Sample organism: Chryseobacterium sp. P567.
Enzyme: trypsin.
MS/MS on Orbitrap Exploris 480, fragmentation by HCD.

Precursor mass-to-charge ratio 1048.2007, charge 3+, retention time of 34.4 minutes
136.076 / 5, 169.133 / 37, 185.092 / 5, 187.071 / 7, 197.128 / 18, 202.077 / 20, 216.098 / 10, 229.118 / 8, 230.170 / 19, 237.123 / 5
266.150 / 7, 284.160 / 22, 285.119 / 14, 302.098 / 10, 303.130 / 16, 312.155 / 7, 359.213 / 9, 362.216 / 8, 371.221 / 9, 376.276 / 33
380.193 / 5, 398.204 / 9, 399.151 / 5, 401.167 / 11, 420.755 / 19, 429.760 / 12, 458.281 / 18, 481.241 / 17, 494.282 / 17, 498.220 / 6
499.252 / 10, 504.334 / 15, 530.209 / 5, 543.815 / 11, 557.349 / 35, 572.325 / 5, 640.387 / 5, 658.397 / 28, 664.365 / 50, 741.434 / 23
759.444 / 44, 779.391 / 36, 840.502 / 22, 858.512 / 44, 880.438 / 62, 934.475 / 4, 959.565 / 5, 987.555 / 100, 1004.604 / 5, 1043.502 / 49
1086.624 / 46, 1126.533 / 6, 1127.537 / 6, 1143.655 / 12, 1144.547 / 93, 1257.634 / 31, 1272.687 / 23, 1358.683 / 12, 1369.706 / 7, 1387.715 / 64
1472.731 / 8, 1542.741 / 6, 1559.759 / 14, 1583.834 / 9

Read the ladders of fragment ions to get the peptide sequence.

The precursor at m/z 1048.2007 with charge 3+ has a neutral mass of 3141.580 Da.

The y series goes from the C-terminus, and its starting value is water plus a proton (19.018):
y1 376.276: +357.258 = K(+229.16)
y2 504.334: +128.058 = Q
y3 664.365: +160.031 = C(+57.02)
y4 779.391: +115.026 = D
y5 880.438: +101.047 = T
y6 1043.502: +163.064 = Y
y7 1144.547: +101.045 = T
y8 1257.634: +113.087 = L/I
y9 1358.683: +101.049 = T
y10 1472.731: +114.048 = N
y11 1559.759: +87.028 = S
What remains between the final y ion and the whole peptide (MH+)? 1582.83 = residues left unassigned

b-ion series, N-terminus onward, starting at 1.007 (a proton):
b1 359.213: +358.206 = E with the terminal +229.16
b2 458.281: +99.068 = V
b3 557.349: +99.068 = V
b4 658.397: +101.048 = T
b5 759.444: +101.047 = T
b6 858.512: +99.068 = V
b7 987.555: +129.043 = E
b8 1086.624: +99.069 = V
b9 1143.655: +57.031 = G
b10 1272.687: +129.032 = E
b11 1387.715: +115.028 = D
b13 1583.834: +196.119 = perhaps P + V (order unknown)

Combined: [TMT6plex]-EVVTTVEVGED(196.119 Da)SNTLTYTDC[Carbamidomethyl]QK[TMT6plex]. These steps give only the mass of each gap. L = Leu or Ile.

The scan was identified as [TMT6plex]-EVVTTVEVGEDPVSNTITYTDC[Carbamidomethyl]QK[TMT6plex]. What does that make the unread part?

PV weighs 196.121, for the gap of 196.119.
Whole peptide: calculated 3141.579 Da, measured 3141.580.

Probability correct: 99%
Ions assigned: 136.076 [imm Y], 169.133 [internal PV-CO], 187.071 [internal GE], 197.128 [internal PV], 216.098 [internal NT], 229.118 [internal VE], 230.170 [whole tag], 266.150 [internal PVS-H2O], 284.160 [internal PVS], 285.119 [internal SNT-H2O], 302.098 [internal GED], 303.130 [internal SNT], 312.155 [internal DPV], 359.213 [b1], 376.276 [y1], 398.204 [internal PVSN], 399.151 [internal GEDP], 401.167 [internal VGED], 458.281 [b2], 499.252 [internal PVSNT], 504.334 [y2], 557.349 [b3], 640.387 [b4-H2O], 658.397 [b4], 664.365 [y3], 741.434 [b5-H2O], 759.444 [b5], 779.391 [y4], 840.502 [b6-H2O], 858.512 [b6], 880.438 [y5], 959.565 [a7], 987.555 [b7], 1043.502 [y6], 1086.624 [b8], 1126.533 [y7-H2O], 1127.537 [y7-H2O 13C], 1143.655 [b9], 1144.547 [y7], 1257.634 [y8], 1272.687 [b10], 1358.683 [y9], 1369.706 [b11-H2O], 1387.715 [b11], 1472.731 [y10], 1542.741 [y11-NH3], 1559.759 [y11], 1583.834 [b13]